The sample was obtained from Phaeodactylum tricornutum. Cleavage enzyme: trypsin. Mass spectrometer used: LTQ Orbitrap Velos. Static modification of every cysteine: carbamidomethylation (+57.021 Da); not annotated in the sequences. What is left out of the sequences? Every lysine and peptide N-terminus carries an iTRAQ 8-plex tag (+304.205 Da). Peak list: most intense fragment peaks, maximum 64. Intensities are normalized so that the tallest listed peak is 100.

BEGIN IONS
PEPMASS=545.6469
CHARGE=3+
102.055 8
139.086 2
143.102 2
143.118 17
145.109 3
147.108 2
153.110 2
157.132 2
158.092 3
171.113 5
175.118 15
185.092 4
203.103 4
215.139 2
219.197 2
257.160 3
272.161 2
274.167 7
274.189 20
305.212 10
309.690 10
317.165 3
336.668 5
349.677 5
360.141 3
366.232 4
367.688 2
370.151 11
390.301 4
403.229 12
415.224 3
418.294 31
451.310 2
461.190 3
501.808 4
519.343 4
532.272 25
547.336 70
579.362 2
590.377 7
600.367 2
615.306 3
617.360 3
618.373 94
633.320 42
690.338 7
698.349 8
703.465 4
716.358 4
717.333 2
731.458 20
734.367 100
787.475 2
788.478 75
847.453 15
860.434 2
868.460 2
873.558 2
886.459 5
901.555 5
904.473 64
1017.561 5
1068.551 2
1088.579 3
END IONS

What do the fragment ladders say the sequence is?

With a charge of 3+, the precursor at m/z 545.6469 amounts to 1633.919 Da as a neutral molecule.

y series | from C-terminus | start H2O + H+ (19.018):
y1 175.118: +156.100 = R
y2 274.189: +99.071 = V
y3 403.229: +129.040 = E
y4 532.272: +129.043 = E
y5 633.320: +101.048 = T
y6 734.367: +101.047 = T
y7 847.453: +113.086 = L/I
y8 904.473: +57.020 = G
y9 1017.561: +113.088 = L/I
y10 1088.579: +71.018 = A
The whole peptide (MH+) lies 546.35 above the last y ion, matching perhaps E + L/I, after taking off the terminal +304.21 (order unknown)

b ladder, read from the N-terminal end, beginning with a proton (1.007):
b1 418.294: +417.287 = L/I with the terminal +304.21
b2 547.336: +129.042 = E
b3 618.373: +71.037 = A
b4 731.458: +113.085 = L/I
b5 788.478: +57.020 = G
b6 901.555: +113.077 = L/I

Peptide matched to the spectrum: IEALGITTEEVR, computed mass 1633.919 Da. Note that the steps do not separate L from I.

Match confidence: 99%
Peak annotations:
- y6, 734.37
- b3, 618.37
- b5, 788.48
- b2, 547.34
- y8, 904.47
- y5, 633.32
- b1, 418.29
- y4, 532.27
- b4, 731.46
- y2, 274.19
- internal-LG-CO, 143.12
- y7, 847.45
- y1, 175.12
- y3, 403.23
- tag ion, 305.21
- immonium E, 102.06
- a3, 590.38
- b6, 901.56
- y8-H2O, 886.46
- internal-LG, 171.11
- y9, 1017.56
- internal-TT, 203.10
- y6-H2O, 716.36
- internal-TT-H2O, 185.09
- a2, 519.34
- a4, 703.47
- a1, 390.30
- y2-NH3, 257.16
- y5++, 317.17
- y1-NH3, 158.09
- internal-TEE, 360.14
- y7-H2O++, 415.22
- y5-H2O, 615.31
- y10, 1088.58
- internal-TTEE, 461.19
- internal-IT, 215.14
- internal-GIT, 272.16
- b3-H2O, 600.37
- y6++, 367.69
- y6-NH3, 717.33